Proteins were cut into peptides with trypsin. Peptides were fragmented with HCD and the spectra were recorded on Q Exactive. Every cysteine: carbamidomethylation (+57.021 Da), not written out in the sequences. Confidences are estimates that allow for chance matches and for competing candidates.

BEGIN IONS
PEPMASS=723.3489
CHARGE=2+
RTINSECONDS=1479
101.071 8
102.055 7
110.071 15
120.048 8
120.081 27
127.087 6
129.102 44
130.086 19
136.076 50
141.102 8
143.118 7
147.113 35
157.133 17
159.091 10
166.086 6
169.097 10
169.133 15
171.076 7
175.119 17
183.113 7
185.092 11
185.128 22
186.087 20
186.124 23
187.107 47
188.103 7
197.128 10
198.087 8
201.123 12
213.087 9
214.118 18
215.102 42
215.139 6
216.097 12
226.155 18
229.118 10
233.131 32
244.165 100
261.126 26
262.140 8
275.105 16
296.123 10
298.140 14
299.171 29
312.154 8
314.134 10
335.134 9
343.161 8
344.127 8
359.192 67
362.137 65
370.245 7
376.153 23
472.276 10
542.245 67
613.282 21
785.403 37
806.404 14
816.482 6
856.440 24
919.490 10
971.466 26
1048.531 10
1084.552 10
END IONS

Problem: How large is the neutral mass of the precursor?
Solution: Neutral mass = 2 × (m/z − 1.00728) = 1444.683 Da.

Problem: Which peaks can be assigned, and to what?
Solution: 147.113 = y_1 +K | 244.165 = y_2 +P | 359.192 = y_3 +D | 472.276 = y_4 +L | 785.403 = y_7 +PSE | 856.440 = y_8 +A | 971.466 = y_9 +D | 1084.552 = y_10 +L | 215.102 = b_2 +DV | 362.137 = b_3 +M(ox) | 129.102 = y_1-H2O | 130.086 = y_1-NH3 | 226.155 = y_2-H2O | 298.140 = b_3-CH4SO | 344.127 = b_3-H2O | 187.107 = a_2 | 296.123 = internal PSE-H2O | 314.134 = internal PSE | 376.153 = internal M(ox)LD | 542.245 = internal PSELD | 102.055 = imm E

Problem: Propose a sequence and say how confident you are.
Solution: {"DVM(ox)LDAPSELDPK": "99%"}

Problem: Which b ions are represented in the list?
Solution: b2 and b3.

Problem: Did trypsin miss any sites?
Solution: Missed cleavages: none.

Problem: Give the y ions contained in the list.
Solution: y1, y2, y3, y4, y7, y8, y9 and y10.